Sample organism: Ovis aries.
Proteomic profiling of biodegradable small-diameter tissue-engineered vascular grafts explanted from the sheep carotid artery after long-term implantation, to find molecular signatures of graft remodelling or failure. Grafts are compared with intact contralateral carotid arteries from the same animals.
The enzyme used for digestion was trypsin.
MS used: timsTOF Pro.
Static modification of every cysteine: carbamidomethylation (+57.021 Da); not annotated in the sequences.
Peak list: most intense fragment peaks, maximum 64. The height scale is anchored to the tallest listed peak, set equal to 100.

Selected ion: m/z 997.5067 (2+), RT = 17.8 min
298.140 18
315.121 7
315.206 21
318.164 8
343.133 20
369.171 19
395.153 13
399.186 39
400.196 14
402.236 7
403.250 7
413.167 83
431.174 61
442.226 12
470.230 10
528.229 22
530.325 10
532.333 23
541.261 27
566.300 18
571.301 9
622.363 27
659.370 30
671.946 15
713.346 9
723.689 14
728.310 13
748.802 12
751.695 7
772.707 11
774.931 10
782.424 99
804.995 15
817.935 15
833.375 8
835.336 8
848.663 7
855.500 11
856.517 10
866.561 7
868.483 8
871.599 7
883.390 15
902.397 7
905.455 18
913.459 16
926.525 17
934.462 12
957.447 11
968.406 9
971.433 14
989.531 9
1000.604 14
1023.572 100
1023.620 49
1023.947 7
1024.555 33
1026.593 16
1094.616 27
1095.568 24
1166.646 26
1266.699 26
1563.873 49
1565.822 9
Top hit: [Acetyl]-SETAPAETAAPAPVEKSPAK
Conf.: 99%
Competing matches: n/a
Intensity explained: 50%
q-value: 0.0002
Protein's organism: Ovis aries
Observed mass: 1992.999 Da
Order not fixed by the main ion series: S1-T3, A6-E7, T8-A9, P13-V14, P18-K20
Peak labels:
internal-PAE 298.140
y3+ 315.206
internal-ETAP 399.186
y4+ 402.236
b4-H2O+ 413.167
b4+ 431.174
internal-EKSP 442.226
b5+ 528.229
y5+ 530.325
internal-PAETAA 541.261
y6+ 659.370
b7+ 728.310
y16++ 782.424
y17++ 817.935
y8+ 855.500
y9+ 926.525
b10+ 971.433
y10+ 1023.572
y11+ 1094.616
y13+ 1266.699